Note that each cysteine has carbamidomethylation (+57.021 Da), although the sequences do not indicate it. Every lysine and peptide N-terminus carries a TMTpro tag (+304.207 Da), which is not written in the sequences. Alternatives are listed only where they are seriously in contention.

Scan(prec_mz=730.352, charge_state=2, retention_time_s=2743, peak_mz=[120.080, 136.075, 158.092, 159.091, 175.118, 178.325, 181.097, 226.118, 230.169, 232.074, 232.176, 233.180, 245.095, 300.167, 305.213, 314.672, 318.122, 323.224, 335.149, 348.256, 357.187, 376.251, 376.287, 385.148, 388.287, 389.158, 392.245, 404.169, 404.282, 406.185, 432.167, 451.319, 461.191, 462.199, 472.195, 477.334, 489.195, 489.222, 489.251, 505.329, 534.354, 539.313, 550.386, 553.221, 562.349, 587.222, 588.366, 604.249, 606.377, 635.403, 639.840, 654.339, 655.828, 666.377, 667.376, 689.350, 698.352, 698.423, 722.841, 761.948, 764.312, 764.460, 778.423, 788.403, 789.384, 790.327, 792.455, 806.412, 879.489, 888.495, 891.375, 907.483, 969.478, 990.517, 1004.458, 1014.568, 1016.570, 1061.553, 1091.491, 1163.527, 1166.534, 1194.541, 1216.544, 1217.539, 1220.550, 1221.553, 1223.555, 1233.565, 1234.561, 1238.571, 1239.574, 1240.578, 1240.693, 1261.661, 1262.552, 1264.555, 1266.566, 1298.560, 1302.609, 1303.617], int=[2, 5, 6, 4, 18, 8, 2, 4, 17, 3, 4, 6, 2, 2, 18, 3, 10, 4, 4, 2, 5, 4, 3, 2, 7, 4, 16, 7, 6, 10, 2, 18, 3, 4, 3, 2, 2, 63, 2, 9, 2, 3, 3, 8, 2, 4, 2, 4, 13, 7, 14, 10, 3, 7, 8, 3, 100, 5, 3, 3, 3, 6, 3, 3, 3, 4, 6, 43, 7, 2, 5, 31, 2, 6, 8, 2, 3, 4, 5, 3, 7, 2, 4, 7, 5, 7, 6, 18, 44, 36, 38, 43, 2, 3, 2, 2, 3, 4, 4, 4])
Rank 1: SLTWDM(+15.99)ACR
Estimated probability: 99%
Molecular formula: C55[13C]7H99N15[15N]2O19S2
Backbone bonds with an ion: 8 of 8
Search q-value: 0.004
Protein match: Elongation factor Tu, mitochondrial (TUFM, P49411)
Protein positions: 383-391
Taxon: Homo sapiens
Precursor neutral mass: 1458.689 Da
Termini: one end was not made by the enzyme
Order not shown by the fragments: none
Peak labels: {"158.09": "y(1)-NH3", "159.09": "immonium W", "175.12": "y(1)", "305.21": "intact tag", "318.12": "y(2)-NH3", "335.15": "y(2)", "389.16": "y(3)-NH3", "392.25": "b(1)", "406.19": "y(3)", "477.33": "a(2)", "489.22": "y(4)-CH4SO", "505.33": "b(2)", "553.22": "y(4)", "588.37": "b(3)-H2O", "604.25": "y(5)-CH4SO", "606.38": "b(3)", "698.35": "precursor-CH4SO 2+", "764.46": "a(4)", "790.33": "y(6)-CH4SO", "792.46": "b(4)", "879.49": "a(5)", "891.38": "y(7)-CH4SO", "907.48": "b(5)", "990.52": "b(6)-CH4SO", "1004.46": "y(8)-CH4SO", "1061.55": "b(7)-CH4SO"}

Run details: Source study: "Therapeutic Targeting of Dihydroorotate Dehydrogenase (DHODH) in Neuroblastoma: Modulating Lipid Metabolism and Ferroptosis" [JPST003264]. The biological material was derived from Homo sapiens. Recorded for this sample: strain: SK-N-BE(2)C; material: cells; medium: DMEM with 10% fetal bovine serum; mixed conditions: Regorafenib vs DMSO vehicle, DHODH shRNA knockdown vs LacZ control; fraction: fraction 7. Enzyme used for proteolysis: trypsin. The instrument was Orbitrap Fusion Lumos, and the fragmentation method was HCD.